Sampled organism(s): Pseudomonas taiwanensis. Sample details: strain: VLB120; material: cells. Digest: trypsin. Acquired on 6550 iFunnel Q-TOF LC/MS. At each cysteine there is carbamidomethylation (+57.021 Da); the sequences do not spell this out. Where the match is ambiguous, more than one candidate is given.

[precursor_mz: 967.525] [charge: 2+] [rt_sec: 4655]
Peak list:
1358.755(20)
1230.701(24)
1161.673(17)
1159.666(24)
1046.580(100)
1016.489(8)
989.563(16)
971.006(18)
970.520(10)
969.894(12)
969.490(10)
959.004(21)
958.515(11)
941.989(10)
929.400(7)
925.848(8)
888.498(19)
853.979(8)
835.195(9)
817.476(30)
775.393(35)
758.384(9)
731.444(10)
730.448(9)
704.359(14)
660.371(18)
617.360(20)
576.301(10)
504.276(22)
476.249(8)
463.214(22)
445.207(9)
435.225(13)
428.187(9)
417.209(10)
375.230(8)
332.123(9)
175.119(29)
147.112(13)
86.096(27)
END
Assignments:
| m/z | ion |
|---|---|
| 175.119 | y1 +R |
| 375.230 | y3 +TV |
| 504.276 | y4 +E |
| 617.360 | y5 +L |
| 730.448 | y6 +I |
| 817.476 | y7 +S |
| 989.563 | y9 +TA |
| 1046.580 | y10 +G |
| 1159.666 | y11 +I |
| 1230.701 | y12 +A |
| 1358.755 | y13 +Q |
| 463.214 | b4 |
| 576.301 | b5 +I |
| 704.359 | b6 +Q |
| 775.393 | b7 +A |
| 445.207 | b4-H2O |
| 435.225 | a4 |
| 958.515 | p-H2O++ |
| 476.249 | int. SFIQ |
| 86.096 | L/I immonium |
Match: LDSFIQAIGTASILETVR
Reliability: 0.99
Share of listed intensity explained: 66%; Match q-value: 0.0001; Species: Pseudomonas taiwanensis; Precursor neutral mass: 1933.035 Da